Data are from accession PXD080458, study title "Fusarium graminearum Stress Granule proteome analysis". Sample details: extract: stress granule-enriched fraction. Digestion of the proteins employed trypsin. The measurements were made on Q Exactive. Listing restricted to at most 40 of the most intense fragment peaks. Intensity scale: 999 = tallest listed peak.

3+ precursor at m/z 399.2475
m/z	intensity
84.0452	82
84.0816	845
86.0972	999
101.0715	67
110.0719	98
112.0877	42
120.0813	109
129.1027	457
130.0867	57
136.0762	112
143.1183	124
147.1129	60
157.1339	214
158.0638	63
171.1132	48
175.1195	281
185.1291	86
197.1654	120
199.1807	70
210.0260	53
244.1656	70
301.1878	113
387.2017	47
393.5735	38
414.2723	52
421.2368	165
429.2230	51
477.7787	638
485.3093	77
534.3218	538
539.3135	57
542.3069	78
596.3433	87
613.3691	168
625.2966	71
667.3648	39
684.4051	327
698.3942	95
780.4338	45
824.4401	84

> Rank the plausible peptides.
1. KIIGQIRPDR - confident

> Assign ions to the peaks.
84.05 Imm-Q-NH3 | 84.08 Imm-K-NH3 | 86.10 Imm-L/I | 101.07 Imm-Q | 112.09 Imm-R-NH3 | 143.12 internal IG-CO | 171.11 internal IG | 175.12 y1 | 387.20 y3 | 393.57 precursor-NH3^3 | 421.24 y7^2 | 477.78 y8^2 | 534.32 y9^2 | 824.44 y7-NH3

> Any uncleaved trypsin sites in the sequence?
1: after K1.

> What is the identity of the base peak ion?
Peak m/z 86.0972 -> Imm-L/I: the immonium ion of leucine or isoleucine.